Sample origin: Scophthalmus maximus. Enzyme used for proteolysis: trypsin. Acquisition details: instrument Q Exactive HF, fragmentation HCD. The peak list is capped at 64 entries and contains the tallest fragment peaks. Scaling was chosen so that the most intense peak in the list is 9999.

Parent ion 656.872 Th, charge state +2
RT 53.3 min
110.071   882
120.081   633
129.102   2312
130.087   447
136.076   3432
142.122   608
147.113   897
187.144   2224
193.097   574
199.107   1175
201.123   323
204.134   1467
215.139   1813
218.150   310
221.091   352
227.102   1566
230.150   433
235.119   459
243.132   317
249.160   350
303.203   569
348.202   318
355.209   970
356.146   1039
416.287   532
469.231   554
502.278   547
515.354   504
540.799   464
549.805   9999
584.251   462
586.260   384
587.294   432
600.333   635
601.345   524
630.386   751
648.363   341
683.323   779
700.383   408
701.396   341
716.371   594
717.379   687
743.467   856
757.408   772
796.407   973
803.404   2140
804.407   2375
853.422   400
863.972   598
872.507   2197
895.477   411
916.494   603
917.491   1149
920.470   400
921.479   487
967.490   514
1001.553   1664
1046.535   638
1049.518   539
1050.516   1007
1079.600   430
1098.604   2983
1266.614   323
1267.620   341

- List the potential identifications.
  ITPEEIDVLVGK [very strong]

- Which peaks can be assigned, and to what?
    129.102 y1-H2O
  130.087 y1-NH3
  147.113 y1
  187.144 a2
  199.107 int TP
  204.134 y2
  215.139 b2
  227.102 int PE
  243.132 int EI
  303.203 y3
  356.146 int PEE
  416.287 y4
  469.231 int PEEI
  515.354 y5
  540.799 y10-H2O²⁺
  549.805 y10²⁺
  600.333 y11²⁺
  630.386 y6
  648.363 prec-NH3²⁺
  683.323 int PEEIDV
  743.467 y7
  872.507 y8
  1001.553 y9
  1098.604 y10
Probably co-isolated: TKEDLLGYEISDVFHAK (3+, m/z 655.67): y2 218.150, b2 230.150, y3 355.209, y4 502.278, y5 601.345, b6 700.383, y6 716.371, b7 757.408, y7 803.404, y8 916.494, b8 920.470, b9 1049.518